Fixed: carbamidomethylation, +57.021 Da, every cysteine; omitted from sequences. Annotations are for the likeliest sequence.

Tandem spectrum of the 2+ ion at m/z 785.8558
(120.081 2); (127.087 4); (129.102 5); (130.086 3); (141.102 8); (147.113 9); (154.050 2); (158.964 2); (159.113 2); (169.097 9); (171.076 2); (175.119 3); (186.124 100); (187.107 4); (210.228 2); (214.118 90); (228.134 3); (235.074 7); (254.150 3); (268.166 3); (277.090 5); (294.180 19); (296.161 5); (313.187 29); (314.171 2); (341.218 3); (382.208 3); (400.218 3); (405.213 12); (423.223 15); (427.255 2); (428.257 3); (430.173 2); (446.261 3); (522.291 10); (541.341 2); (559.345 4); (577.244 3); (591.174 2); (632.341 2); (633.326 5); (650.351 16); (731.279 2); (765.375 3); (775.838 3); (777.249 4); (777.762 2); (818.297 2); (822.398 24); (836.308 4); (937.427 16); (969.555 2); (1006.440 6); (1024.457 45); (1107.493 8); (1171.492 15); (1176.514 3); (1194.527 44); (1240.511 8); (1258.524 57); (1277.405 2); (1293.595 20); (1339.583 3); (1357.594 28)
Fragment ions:
120.08  immonium F
129.10  y(1)-H2O
130.09  y(1)-NH3
147.11  y(1)
159.11  internal VS-CO
169.10  internal VS-H2O
186.12  a(2)
187.11  internal VS
214.12  b(2)
228.13  internal QV
235.07  internal SM[Oxidation]
294.18  y(2)
296.16  b(3)-NH3
313.19  b(3)
382.21  b(4)-H2O
400.22  b(4)
405.21  y(3)-H2O
423.22  y(3)
522.29  y(4)
577.24  y(10)-H2O^2
632.34  y(5)-H2O
633.33  y(5)-NH3
650.35  y(5)
765.38  y(6)
822.40  y(7)
937.43  y(8)
1006.44  y(9)-H2O
1024.46  y(9)
1107.49  y(10)-CH4SO
1171.49  y(10)
1194.53  y(11)-CH4SO
1240.51  y(11)-H2O
1258.52  y(11)
1293.60  y(12)-CH4SO
1339.58  y(12)-H2O
1357.59  y(12)
Rank 1: NVVSM[Oxidation]SDGDQVEFK
Confidence: confident
Formula: C65H103N17O26S
Mass error: -0.7 ppm
Bond coverage: 12 of 13
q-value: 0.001
Protein: Uncharacterized protein (NVIE_016740, A0A060HS03)
Protein positions: 560-573
Peptide ends: one end was not made by the enzyme
Order taken from the database: N1-V2

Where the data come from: Sampled organism(s): Nitrososphaera viennensis EN76. Sample details: strain: EN76; material: membrane fraction; medium: freshwater medium with ammonium chloride and pyruvate; setting: continuous bioreactor culture; extract: n-dodecyl-beta-D-maltoside solubilised membrane proteins, gel bands. Cleaved with trypsin. Source instrument: Q Exactive HF. Where isotope peaks gave a fragment's charge, it was converted to its singly charged m/z.